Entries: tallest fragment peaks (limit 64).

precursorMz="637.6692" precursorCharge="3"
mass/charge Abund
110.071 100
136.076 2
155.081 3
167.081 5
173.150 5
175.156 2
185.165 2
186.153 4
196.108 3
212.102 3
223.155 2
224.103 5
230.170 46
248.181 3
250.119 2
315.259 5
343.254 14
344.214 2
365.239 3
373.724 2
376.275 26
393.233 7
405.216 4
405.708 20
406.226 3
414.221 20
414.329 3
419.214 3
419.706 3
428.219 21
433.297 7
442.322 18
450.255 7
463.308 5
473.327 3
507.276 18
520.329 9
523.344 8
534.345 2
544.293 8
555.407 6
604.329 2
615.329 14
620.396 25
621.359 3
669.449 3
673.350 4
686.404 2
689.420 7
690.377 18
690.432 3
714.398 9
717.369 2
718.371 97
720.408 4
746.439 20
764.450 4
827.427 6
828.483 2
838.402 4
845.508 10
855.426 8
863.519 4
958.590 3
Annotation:
| m/z | ion |
|---|---|
| 376.28 | y1 |
| 523.34 | y2 |
| 620.40 | y3 |
| 393.23 | b1 |
| 450.26 | b2 |
| 507.28 | b3 |
| 604.33 | b4 |
| 718.37 | b5 |
| 855.43 | b6 |
| 428.22 | b6++ |
| 689.42 | y4-H3PO4 |
| 746.44 | y5-H3PO4 |
| 373.72 | y5-H3PO4++ |
| 845.51 | y6-H3PO4 |
| 958.59 | y7-H3PO4 |
| 838.40 | b6-NH3 |
| 419.21 | b6-H2O++ |
| 419.71 | b6-NH3++ |
| 365.24 | a1 |
| 690.38 | a5 |
| 155.08 | internal-GP |
| 212.10 | internal-PN |
| 110.07 | immonium H |
| 136.08 | immonium Y |
| 230.17 | tag ion |
Best hit: (+229.16)-YGGPNHIVGS(+79.97)PFK(+229.16), very high
Calculated monoisotopic mass: 1909.9857 Da
Error: +0.0 ppm
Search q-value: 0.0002
Source protein: Filamin-B (FLNB, O75369)
Location: 2456-2468
Protein's organism: Homo sapiens
Precursor neutral mass: 1909.986 Da

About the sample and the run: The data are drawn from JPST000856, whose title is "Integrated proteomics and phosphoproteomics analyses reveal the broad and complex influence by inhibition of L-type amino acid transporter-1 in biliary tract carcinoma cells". The material is from Homo sapiens. Protease used: trypsin. The instrument used was Q Exactive.